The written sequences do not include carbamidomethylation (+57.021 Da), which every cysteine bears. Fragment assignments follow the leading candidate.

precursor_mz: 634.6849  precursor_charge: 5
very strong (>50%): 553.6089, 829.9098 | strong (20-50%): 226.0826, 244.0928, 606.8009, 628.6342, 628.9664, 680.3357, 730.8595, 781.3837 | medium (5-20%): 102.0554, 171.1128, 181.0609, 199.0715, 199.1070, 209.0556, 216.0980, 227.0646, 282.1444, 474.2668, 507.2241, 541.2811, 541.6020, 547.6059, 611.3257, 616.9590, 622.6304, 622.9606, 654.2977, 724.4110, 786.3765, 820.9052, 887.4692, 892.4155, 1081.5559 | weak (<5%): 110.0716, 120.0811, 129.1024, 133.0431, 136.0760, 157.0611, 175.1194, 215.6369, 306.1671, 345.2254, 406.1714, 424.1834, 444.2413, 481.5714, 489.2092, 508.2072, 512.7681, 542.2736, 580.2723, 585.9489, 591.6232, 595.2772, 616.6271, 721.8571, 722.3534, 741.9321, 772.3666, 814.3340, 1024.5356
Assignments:
ion	m/z
y1 +R	175.12
y3 +VA	345.23
y4 +E	474.27
y5 +H	611.33
y5 2+	306.17
y6 +L	724.41
y7 +Y	887.47
y7 2+	444.24
y8 +H	1024.54
y8 2+	512.77
y9 +G	1081.56
y9 2+	541.28
y10 2+ +M	606.80
y11 2+ +F	680.34
y12 2+ +T	730.86
y13 2+ +T	781.38
y14 2+ +P	829.91
y14 3+	553.61
y15 3+ +N	591.62
y12-H2O 2+	721.86
y12-NH3 2+	722.35
y14-H2O 2+	820.91
a2	199.11
int. VA	171.11
int. EN-CO	216.10
int. EN-H2O	226.08
int. EN	244.09
imm E	102.06
imm H	110.07
imm F	120.08
imm C(cam)	133.04
imm Y	136.08
ID: PEAEAM[+15.9949]CTSFKENPTTFMGHYLHEVAR
Est. probability: 65%
Not ruled out: P[+15.9949]EAEAMCTSFKENPTTFMGHYLHEVAR (confidence 20%)
The fragments leave the site open.
Observed mass: 3168.388 Da

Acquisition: Biological source: Mus musculus. Recorded for this sample: genotype: wild type; health: healthy. Cleavage enzyme: trypsin. For these measurements the instrument was Q Exactive HF-X and fragmentation was done by HCD.